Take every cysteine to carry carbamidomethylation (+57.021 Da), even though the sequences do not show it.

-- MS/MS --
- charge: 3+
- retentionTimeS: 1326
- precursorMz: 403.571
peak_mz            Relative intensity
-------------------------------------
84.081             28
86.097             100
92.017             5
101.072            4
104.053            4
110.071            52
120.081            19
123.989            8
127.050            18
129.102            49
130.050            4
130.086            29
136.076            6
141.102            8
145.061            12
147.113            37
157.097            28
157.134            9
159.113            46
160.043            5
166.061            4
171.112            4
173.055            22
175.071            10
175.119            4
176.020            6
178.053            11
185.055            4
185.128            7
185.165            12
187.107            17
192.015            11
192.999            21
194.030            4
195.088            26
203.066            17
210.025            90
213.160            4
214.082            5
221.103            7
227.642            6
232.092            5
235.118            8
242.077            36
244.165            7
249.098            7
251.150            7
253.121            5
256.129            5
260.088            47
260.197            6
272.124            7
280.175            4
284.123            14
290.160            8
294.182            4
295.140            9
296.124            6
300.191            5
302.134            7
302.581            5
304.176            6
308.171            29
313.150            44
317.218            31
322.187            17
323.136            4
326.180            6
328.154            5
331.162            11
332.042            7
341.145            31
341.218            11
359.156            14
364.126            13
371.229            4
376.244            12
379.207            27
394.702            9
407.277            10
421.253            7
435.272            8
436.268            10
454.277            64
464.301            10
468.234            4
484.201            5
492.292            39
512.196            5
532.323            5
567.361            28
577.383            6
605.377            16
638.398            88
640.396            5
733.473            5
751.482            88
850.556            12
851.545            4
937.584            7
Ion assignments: immonium K-17 = 84.081; immonium L/I = 86.097; immonium H = 110.071; a2 = 129.102; y1-17 = 130.086; internal GD-28 = 145.061; y1 = 147.113; b2 = 157.097; internal IA-28 = 157.134; y3(2+) = 159.113; internal GI = 171.112; internal GD = 173.055; internal DS-28 = 175.071; internal DS-18 = 185.055; internal IA = 185.128; internal VI-28 = 185.165; internal SV = 187.107; internal HG = 195.088; internal DS = 203.066; internal VI = 213.160; y4(2+) = 227.642; internal GDS-18 = 242.077; internal IH = 251.150; internal GDS = 260.088; y2 = 260.197; b3 = 272.124; internal DSV-18 = 284.123; y3-17 = 300.191; internal DSV = 302.134; internal IHG = 308.171; y3 = 317.218; internal AIH = 322.187; a4 = 331.162; b4-18 = 341.145; b4 = 359.156; internal SVIA = 371.229; y7(2+) = 376.244; internal AIHG = 379.207; internal IHGI = 421.253; internal IAIH = 435.272; y4-18 = 436.268; y4 = 454.277; y5 = 567.361; y6 = 638.398; y7 = 751.482; y8 = 850.556; y9 = 937.584
Peptide: VGDSVIAIHGIK
Confidence: very high, 99%
Chemical formula: C54H93N15O16
Theoretical neutral mass: 1207.6925 Da
Residues the ladder does not order: V1-G2

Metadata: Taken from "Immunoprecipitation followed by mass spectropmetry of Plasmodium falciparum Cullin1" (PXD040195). The biological source of the sample is Plasmodium falciparum 3D7. The digest was prepared with trypsin. The measurements used Q Exactive HF as the mass spectrometer and HCD for fragmentation.